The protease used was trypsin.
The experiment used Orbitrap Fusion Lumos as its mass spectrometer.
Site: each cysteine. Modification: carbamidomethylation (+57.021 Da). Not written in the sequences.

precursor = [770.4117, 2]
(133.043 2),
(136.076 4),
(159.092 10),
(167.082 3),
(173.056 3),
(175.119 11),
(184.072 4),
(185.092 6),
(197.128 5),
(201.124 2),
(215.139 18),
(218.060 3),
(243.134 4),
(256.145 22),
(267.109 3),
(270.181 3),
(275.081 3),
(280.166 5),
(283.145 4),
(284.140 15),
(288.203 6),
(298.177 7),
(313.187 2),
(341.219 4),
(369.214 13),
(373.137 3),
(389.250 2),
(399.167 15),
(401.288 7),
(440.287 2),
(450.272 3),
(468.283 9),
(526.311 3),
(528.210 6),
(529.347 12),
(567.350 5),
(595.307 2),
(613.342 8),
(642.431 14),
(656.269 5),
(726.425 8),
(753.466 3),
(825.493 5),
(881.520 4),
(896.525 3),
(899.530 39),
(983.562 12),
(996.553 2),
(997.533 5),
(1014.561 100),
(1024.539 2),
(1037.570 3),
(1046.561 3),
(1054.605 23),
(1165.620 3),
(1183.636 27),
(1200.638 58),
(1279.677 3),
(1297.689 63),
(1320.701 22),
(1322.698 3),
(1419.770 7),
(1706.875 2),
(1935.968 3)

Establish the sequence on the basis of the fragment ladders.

The precursor appears at m/z 770.4117 with charge 2+; its neutral mass is 1538.809 Da.

Starting from water plus a proton (19.018), the y series reads from the C-terminus:
y1 175.119: +156.101 = R
y2 288.203: +113.084 = L/I
y3 401.288: +113.085 = L/I
y4 529.347: +128.059 = Q
y5 642.431: +113.084 = L/I
y7 899.530: +257.099 = a gap that fits A + W, or C(+57.02) + P, or E + Q (order open)
y8 1014.561: +115.031 = D
y9 1200.638: +186.077 = W
y10 1297.689: +97.051 = P
From the last y ion to the whole peptide (MH+): 242.13 = a gap that fits E + L/I, or K + N (order open)

From these steps alone: (242.13 Da)PWD(257.099 Da)LQLLR. I and L are not distinguished.

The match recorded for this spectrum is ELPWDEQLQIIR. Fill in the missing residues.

EL accounts for the 242.13 gap (calc. 242.127).
EQ accounts for the 257.099 gap (calc. 257.101).
Whole peptide: calculated 1538.809 Da, measured 1538.809.

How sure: 99%
Assignments:
175.119: y1
288.203: y2
401.288: y3
529.347: y4
642.431: y5
899.530: y7
450.272: y7²⁺
1014.561: y8
1200.638: y9
1297.689: y10
243.134: b2
753.466: y6-NH3
881.520: y7-H2O
996.553: y8-H2O
997.533: y8-NH3
1279.677: y10-H2O
215.139: a2
256.145: internal PW-CO
284.140: internal PW
373.137: internal DEQ
399.167: internal PWD
528.210: internal PWDE
656.269: internal PWDEQ
159.092: immonium W